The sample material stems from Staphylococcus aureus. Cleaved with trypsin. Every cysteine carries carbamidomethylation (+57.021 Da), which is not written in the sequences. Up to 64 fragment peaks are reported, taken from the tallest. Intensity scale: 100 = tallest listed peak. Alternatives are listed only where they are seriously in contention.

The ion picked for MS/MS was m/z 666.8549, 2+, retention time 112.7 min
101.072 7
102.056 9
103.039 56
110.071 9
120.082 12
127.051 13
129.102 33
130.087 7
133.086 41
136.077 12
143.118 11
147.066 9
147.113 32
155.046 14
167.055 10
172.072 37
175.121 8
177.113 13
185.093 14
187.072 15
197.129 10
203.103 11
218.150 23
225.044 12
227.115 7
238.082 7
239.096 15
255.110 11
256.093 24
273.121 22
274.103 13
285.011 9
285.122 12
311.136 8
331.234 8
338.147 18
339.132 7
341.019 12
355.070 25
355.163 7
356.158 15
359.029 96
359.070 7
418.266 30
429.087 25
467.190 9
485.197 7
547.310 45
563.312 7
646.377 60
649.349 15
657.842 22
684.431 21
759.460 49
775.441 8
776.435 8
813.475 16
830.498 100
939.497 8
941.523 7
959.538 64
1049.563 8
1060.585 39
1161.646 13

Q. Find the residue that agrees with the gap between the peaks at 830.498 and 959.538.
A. Subtraction gives 129.040, which matches the residue mass of glutamate (E) (129.043).

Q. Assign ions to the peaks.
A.
| m/z | ion |
|---|---|
| 102.056 | imm(E) |
| 129.102 | y1-H2O |
| 130.087 | y1-NH3 |
| 147.113 | y1 |
| 155.046 | b2-NH3 |
| 172.072 | b2 |
| 185.093 | internal TT-H2O |
| 203.103 | internal TT |
| 218.150 | y2 |
| 255.110 | b3-H2O |
| 256.093 | b3-NH3 |
| 273.121 | b3 |
| 331.234 | y3 |
| 356.158 | b4-H2O |
| 418.266 | y4 |
| 485.197 | b5-H2O |
| 547.310 | y5 |
| 646.377 | y6 |
| 759.460 | y7 |
| 813.475 | y8-NH3 |
| 830.498 | y8 |
| 941.523 | y9-H2O |
| 959.538 | y9 |
| 1060.585 | y10 |
| 1161.646 | y11 |

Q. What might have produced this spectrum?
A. GNTTEALVESLAK (confident)

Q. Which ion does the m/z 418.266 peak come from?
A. Assignment for m/z 418.266: y4, i.e. the last 4 residues (SLAK), charge 1+.

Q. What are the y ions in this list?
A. y1, y2, y3, y4, y5, y6, y7, y8, y9, y10 and y11.